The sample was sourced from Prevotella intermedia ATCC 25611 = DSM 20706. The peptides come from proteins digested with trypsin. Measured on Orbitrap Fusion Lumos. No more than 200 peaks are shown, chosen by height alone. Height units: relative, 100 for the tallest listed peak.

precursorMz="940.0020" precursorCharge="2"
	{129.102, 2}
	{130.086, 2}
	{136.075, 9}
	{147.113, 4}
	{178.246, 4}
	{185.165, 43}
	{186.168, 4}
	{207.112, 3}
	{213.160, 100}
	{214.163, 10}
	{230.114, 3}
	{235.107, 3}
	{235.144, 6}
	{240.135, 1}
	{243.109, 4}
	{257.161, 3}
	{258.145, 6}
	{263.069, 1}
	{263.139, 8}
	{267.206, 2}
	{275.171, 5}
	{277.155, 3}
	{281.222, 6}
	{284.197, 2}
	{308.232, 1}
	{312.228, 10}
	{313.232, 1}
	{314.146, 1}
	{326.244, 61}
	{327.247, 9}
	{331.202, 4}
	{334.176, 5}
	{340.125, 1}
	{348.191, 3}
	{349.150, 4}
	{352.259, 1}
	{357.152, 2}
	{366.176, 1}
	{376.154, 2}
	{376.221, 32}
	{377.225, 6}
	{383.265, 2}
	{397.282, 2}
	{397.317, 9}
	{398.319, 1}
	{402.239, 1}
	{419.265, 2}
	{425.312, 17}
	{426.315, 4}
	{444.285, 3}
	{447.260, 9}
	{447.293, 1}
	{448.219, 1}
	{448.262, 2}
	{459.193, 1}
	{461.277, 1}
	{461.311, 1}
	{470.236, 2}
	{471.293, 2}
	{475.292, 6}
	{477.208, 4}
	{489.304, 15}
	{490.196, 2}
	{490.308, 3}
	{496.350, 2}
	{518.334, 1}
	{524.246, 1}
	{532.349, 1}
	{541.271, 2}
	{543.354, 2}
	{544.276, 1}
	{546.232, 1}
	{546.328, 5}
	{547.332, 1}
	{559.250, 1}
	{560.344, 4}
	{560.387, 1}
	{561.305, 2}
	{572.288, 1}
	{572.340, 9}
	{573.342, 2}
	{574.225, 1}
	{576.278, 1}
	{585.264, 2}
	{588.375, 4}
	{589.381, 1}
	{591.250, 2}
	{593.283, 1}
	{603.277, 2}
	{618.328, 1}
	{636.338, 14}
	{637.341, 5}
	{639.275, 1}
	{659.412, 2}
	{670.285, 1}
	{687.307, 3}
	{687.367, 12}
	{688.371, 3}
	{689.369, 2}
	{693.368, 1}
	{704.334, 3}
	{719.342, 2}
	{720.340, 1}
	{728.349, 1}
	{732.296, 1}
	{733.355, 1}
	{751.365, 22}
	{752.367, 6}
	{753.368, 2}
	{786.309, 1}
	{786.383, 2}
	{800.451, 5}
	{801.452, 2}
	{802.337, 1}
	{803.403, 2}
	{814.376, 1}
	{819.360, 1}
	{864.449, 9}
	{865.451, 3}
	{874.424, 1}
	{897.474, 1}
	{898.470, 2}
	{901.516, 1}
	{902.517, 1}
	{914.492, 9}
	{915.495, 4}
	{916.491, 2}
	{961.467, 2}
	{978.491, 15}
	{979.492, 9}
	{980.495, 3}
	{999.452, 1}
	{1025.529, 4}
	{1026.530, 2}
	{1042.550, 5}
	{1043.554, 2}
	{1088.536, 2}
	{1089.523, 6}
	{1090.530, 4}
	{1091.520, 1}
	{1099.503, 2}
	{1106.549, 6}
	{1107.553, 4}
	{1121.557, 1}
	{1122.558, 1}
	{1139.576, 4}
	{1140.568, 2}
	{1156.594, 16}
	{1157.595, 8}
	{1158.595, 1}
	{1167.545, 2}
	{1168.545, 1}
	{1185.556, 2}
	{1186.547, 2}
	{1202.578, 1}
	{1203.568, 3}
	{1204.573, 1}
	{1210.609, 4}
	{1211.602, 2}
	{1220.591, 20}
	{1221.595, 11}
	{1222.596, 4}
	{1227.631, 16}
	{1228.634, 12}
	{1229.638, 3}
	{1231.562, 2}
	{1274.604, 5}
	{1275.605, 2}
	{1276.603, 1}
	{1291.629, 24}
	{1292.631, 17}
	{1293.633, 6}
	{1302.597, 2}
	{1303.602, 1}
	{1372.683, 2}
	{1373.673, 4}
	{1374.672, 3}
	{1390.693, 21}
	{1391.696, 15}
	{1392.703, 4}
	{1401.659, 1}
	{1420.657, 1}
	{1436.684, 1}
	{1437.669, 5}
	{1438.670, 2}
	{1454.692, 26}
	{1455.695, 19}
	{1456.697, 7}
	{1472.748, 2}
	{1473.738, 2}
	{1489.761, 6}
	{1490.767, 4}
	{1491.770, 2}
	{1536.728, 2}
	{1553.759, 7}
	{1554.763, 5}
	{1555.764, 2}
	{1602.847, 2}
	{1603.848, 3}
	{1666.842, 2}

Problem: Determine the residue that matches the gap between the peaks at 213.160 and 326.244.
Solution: The step is 113.084; leucine or isoleucine (L/I) has residue mass 113.084 and matches it.

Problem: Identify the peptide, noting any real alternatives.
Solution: LVIVYANQNIDM(+15.99)LTQK
Probability correct: 0.99

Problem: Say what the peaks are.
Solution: 213.16 (b2) | 326.24 (b3) | 185.17 (a2) | 376.22 (y3) | 1454.69 (y12) | 1291.63 (y11) | 751.37 (y6) | 1390.69 (b12) | 1220.59 (y10) | 1455.70 (y12 iso1) | 1292.63 (y11 iso1) | 425.31 (b4) | 1156.59 (y10-64) | 1227.63 (y11-64) | 1391.70 (b12 iso1) | 978.49 (y8) | 489.30 (y4) | 636.34 (y5) | 1228.63 (y11-64 iso1) | 687.37 (y6-64) | 1221.60 (y10 iso1) | 214.16 (b2 iso1) | 312.23 (int VIV) | 136.08 (imm. Y) | 572.34 (y5-64) | 327.25 (b3 iso1) | 914.49 (y8-64) | 447.26 (int IVYA) | 864.45 (y7) | 979.49 (y8 iso1) | 397.32 (a4) | 1157.60 (y10-64 iso1) | 263.14 (int VY) | 1553.76 (y13) | 1456.70 (y12 iso2) | 752.37 (y6 iso1) | 475.29 (int VIVY) | 258.15 (y2-17) | 377.23 (y3 iso1) | 1489.76 (y13-64) | 235.14 (int VY-28) | 1293.63 (y11 iso2) | 1106.55 (y9) | 1089.52 (y9-17) | 1554.76 (y13 iso1) | 1042.55 (y9-64) | 334.18 (int VYA) | 1437.67 (y12-17) | 1274.60 (y11-17) | 275.17 (y2) | 800.45 (y7-64) | 637.34 (y5 iso1) | 1222.60 (y10 iso2) | 1392.70 (b12 iso2) | 1107.55 (y9 iso1) | 186.17 (a2 iso1) | 1373.67 (b12-17) | 147.11 (y1) | 1490.77 (y13-64 iso1) | 915.50 (y8-64 iso1) | 1090.53 (y9-17 iso1) | 588.38 (b5) | 426.32 (b4 iso1) | 243.11 (int NQ) | 349.15 (int YAN) | 477.21 (int YANQ) | 235.11 (int YA) | 688.37 (y6-64 iso1) | 980.50 (y8 iso2) | 1229.64 (y11-64 iso2) | 1374.67 (b12-17 iso1) | 207.11 (int YA-28) | 865.45 (y7 iso1) | 490.31 (y4 iso1) | 257.16 (y2-18) | 1203.57 (y10-17) | 230.11 (int TQ) | 1603.85 (y14-64 iso1) | 1275.61 (y11-17 iso1) | 448.26 (int IVYA iso1) | 1555.76 (y13 iso2) | 1088.54 (y9-18) | 129.10 (y1-18) | 1438.67 (y12-17 iso1) | 1666.84 (y14) | 801.45 (y7-64 iso1) | 753.37 (y6 iso2) | 961.47 (y8-17) | 130.09 (y1-17) | 470.24 (int NQNI) | 916.49 (y8-64 iso2) | 659.41 (b6) | 573.34 (y5-64 iso1) | 376.15 (int IDM(+15.99)) | 357.15 (int NQN) | 689.37 (y6-64 iso2) | 1602.85 (y14-64) | 1043.55 (y9-64 iso1) | 471.29 (y4-18) | 1536.73 (y13-17) | 1372.68 (b12-18) | 490.20 (int NIDM(+15.99)) | 1491.77 (y13-64 iso2) | 719.34 (y12-17^2) | 398.32 (a4 iso1) | 1436.68 (y12-18) | 901.52 (b8) | 448.22 (int VYAN) | 1204.57 (y10-17 iso1) | 1202.58 (y10-18) | 589.38 (b5 iso1) | 733.36 (y6-18) | 1276.60 (y11-17 iso2) | 314.15 (int ANQ) | 308.23 (b3-18) | 263.07 (int DM(+15.99)) | 313.23 (int VIV iso1) | 618.33 (y5-18) | 902.52 (b8 iso1) | 1158.60 (y10-64 iso2)

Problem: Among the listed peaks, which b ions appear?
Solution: b2, b3, b4, b5, b6, b8 and b12.